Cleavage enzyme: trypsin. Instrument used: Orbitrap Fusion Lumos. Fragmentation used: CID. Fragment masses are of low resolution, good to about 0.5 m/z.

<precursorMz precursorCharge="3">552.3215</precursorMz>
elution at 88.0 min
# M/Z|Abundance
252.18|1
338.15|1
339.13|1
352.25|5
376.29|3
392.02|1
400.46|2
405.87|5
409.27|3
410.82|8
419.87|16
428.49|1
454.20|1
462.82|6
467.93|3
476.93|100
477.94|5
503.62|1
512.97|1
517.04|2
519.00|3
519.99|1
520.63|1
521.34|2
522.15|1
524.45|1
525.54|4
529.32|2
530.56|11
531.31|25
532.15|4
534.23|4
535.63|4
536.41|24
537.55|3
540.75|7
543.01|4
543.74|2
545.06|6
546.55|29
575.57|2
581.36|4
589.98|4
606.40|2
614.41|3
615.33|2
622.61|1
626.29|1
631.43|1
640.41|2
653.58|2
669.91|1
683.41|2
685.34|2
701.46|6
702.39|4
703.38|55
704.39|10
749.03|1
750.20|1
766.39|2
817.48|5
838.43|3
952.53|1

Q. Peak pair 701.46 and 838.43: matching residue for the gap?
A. The gap comes to 136.97. The residue that fits is histidine (H), residue mass 137.06.

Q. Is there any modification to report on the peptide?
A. Yes, as follows: a TMT 6/10/11-plex tag on the N-terminus and a TMT 6/10/11-plex tag on K11.

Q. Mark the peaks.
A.
  376.29 y1 +K(+229.16)
  703.38 y4 +PET
  352.25 y4 2+
  817.48 y5 +N
  409.27 y5 2+
  614.41 b4
  701.46 b5 +S
  838.43 b6 +H
  419.87 b6 2+
  476.93 b7 2+ +N
  525.54 b8 2+ +P
  589.98 b9 2+ +E
  683.41 b5-H2O
  410.82 b6-H2O 2+
  546.55 prec-H2O 3+
  615.33 b4 iso1
  704.39 y4 iso1

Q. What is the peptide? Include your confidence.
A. (+229.16)-ATVISHNPETK(+229.16)
Probability: 99%

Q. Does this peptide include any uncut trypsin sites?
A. Zero.